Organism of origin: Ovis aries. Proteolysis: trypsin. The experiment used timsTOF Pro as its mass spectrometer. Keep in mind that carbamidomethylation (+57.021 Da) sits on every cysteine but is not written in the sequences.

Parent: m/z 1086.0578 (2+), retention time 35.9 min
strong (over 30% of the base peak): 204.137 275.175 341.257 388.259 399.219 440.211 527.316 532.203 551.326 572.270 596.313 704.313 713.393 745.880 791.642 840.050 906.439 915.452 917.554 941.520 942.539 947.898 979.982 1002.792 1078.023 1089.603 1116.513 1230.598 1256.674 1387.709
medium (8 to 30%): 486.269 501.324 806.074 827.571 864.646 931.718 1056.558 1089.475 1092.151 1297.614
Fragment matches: y2 +GK 204.137 | y3 +A 275.175 | y4 +I 388.259 | y5 +Y 551.326 | y9 941.520 | y10 +D 1056.558 | y12 +SL 1256.674 | y13 +M 1387.709 | y19++ 979.982 | b3 +IVK 341.257 | b5 +GE 527.316 | b7 +AD 713.393 | b9 +AM 915.452 | b12 +SLD 1230.598
Best match: IVKGEADAMSLDGGYLYIAGK
Posterior probability: 99%
Alternatives: nothing close
Modifications: none | Elemental formula: C97H155N23O31S | Monoisotopic mass: 2170.0980 Da | Error: +1.4 ppm | Intensity explained: 42% | Bonds covered: 12 of 20 | Observed mass: 2170.101 Da